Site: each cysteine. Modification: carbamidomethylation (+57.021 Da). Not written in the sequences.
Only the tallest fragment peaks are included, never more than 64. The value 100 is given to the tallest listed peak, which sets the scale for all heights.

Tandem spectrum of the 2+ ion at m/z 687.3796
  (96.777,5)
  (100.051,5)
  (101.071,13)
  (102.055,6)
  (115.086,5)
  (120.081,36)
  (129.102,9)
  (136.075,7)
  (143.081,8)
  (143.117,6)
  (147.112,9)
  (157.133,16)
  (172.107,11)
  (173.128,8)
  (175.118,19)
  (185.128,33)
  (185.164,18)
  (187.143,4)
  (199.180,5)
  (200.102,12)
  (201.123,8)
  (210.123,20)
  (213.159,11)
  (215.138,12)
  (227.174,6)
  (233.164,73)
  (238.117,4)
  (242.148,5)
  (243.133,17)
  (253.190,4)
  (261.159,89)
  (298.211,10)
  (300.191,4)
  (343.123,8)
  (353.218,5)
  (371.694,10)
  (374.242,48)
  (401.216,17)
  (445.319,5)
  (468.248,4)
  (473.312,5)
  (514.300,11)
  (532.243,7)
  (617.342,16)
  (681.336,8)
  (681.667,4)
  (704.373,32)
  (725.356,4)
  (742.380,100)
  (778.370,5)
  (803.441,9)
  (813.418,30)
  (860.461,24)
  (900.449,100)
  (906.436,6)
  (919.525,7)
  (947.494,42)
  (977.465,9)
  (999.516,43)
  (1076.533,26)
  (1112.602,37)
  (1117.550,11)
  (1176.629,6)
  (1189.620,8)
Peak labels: y1+ +R = 175.118 | y5+ = 617.342 | y6+ +S = 704.373 | y7+ +V = 803.441 | y8+ +G = 860.461 | y9+ +S = 947.494 | y10+ +E = 1076.533 | y11+ +L = 1189.620 | b2+ +AL = 185.128 | b3+ +L = 298.211 | a2+ = 157.133 | imm. E = 102.055
Putative peptide: ALLESGVSPMTLR [0.90]
Mods: none
Calculated mass: 1372.7384 Da
Mass error: +4.5 ppm
Backbone bonds with an ion: 8 of 12
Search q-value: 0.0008
Likely interfering peptide: FILVSAPIGNGER (2+, m/z 686.88): b2+ = 261.159 | b3+ = 374.242 | b4+ = 473.312 | y5+ = 532.243 | y7+ = 742.380 | y8+ = 813.418 | y9+ = 900.449 | y10+ = 999.516 | y11+ = 1112.602

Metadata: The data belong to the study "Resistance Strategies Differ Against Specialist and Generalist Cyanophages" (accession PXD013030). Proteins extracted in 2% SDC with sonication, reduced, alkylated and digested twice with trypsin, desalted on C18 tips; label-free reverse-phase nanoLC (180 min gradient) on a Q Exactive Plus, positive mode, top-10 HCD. Recorded for this sample: organism: Synechococcus; treatment: cyanophage infection. Digestion enzyme: trypsin. Fragmentation mode: HCD.